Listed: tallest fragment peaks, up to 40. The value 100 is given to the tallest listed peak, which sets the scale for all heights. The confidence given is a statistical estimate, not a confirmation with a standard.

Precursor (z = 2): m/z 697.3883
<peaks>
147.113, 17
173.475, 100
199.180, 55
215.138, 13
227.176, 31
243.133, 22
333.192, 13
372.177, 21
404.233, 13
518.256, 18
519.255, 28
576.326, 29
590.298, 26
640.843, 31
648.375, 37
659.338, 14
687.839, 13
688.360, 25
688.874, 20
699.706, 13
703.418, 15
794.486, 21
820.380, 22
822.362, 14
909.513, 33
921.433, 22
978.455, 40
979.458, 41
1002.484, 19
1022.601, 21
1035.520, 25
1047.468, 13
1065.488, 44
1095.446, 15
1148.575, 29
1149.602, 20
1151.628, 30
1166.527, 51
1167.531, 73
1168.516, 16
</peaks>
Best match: IEEIDHQGLLVK
Estimated probability: 99%
Lower-ranked matches: -
Mods: none
Formula: C62H104N16O20
Calculated monoisotopic mass: 1392.7613 Da
Explained intensity: 30%
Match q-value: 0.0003
Source protein: Carbonic anhydrase (nce103, T0S145)
Position in protein: 8-19
Species: Schizosaccharomyces japonicus
Neutral mass: 1392.762 Da
Residues whose order the peaks leave open: H6-L9
Assignments:
<peaks>
147.113, 17 = y1+
173.475, 100 = ?
199.180, 55 = ?
215.138, 13 = a2+
227.176, 31 = ?
243.133, 22 = b2+
333.192, 13 = ?
372.177, 21 = b3+
404.233, 13 = ?
518.256, 18 = b9++
519.255, 28 = ?
576.326, 29 = y10++
590.298, 26 = ?
640.843, 31 = y11++
648.375, 37 = ?
659.338, 14 = ?
687.839, 13 = ?
688.360, 25 = ?
688.874, 20 = parent-NH3++
699.706, 13 = ?
703.418, 15 = ?
794.486, 21 = y7+
820.380, 22 = ?
822.362, 14 = ?
909.513, 33 = y8+
921.433, 22 = ?
978.455, 40 = ?
979.458, 41 = ?
1002.484, 19 = ?
1022.601, 21 = y9+
1035.520, 25 = b9+
1047.468, 13 = ?
1065.488, 44 = ?
1095.446, 15 = ?
1148.575, 29 = b10+
1149.602, 20 = ?
1151.628, 30 = y10+
1166.527, 51 = ?
1167.531, 73 = ?
1168.516, 16 = ?
</peaks>

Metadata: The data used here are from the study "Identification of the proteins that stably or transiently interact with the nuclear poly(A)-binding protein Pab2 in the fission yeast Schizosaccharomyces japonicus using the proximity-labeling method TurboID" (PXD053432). The sample originates from Schizosaccharomyces japonicus. Sample details: material: vegetative cells; genotype: Pab2-TurboID fusion; treatment: bait: Pab2-TurboID proximity labeling; extract: streptavidin enrichment of biotinylated proteins. Digestion was done with trypsin. Measured on Orbitrap Fusion (HCD).